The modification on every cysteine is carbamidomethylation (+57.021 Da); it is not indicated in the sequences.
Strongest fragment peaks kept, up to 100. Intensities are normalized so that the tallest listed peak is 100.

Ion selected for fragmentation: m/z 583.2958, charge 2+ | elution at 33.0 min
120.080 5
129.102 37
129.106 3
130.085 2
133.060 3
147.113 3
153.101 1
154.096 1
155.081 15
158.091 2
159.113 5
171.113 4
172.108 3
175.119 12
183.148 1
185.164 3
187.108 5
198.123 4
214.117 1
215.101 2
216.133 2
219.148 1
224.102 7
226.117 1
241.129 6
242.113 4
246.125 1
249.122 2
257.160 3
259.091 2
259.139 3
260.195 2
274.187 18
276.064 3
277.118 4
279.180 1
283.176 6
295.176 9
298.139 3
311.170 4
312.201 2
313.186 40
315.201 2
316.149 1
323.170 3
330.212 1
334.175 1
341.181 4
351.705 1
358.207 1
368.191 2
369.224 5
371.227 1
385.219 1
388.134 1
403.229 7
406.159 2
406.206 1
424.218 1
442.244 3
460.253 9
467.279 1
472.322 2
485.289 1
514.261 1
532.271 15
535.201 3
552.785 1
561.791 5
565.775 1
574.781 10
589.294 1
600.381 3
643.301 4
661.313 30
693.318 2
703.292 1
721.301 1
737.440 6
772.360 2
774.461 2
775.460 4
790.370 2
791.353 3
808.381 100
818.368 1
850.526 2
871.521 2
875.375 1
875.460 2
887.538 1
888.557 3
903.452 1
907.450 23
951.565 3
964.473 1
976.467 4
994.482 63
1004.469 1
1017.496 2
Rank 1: (carb)-KSVFEEEVR (99%)
Modified residues: carbamylation on the N-terminus
Chemical formula: C50H80N14O18
Theoretical neutral mass: 1164.5775 Da
Share of listed intensity explained: 59%
Backbone bonds with an ion: 8 of 8
Protein: Lamin-B2 (LMNB2, Q03252)
Residues: 223-231
Species: Homo sapiens
Precursor neutral mass: 1164.577 Da
Peak identities: 808.38 [y6] | 994.48 [y8] | 661.31 [y5] | 907.45 [y7] | 274.19 [y2] | 532.27 [y4] | 175.12 [y1] | 574.78 [parent-NH3 2+] | 403.23 [y3] | 241.13 [b2-H2O] | 120.08 [Imm-F] | 187.11 [int SV] | 159.11 [int SV-CO] | 242.11 [b2-NH3] | 643.30 [y5-H2O] | 976.47 [y8-H2O] | 277.12 [int FE] | 341.18 [b3-NH3] | 257.16 [y2-NH3] | 259.14 [b2] | 535.20 [int FEEE] | 172.11 [b1] | 791.35 [y6-NH3] | 249.12 [int FE-CO] | 790.37 [y6-H2O] | 259.09 [int EE] | 406.16 [int FEE] | 158.09 [y1-NH3] | 330.21 [a3] | 385.22 [y3-H2O] | 388.13 [int EEE] | 334.18 [int SVF] | 358.21 [b3] | 875.38 [b7-NH3] | 514.26 [y4-H2O]

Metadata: The specimen is from Homo sapiens. Experimental condition: clinical group: histologically normal; time: fetal; material: testis; extract: basic reversed-phase peptide fractionation; method: basic reversed-phase fractionation, LTQ Orbitrap Elite; fraction: 09. Digestion of the proteins employed trypsin. Precursor fragmentation: HCD.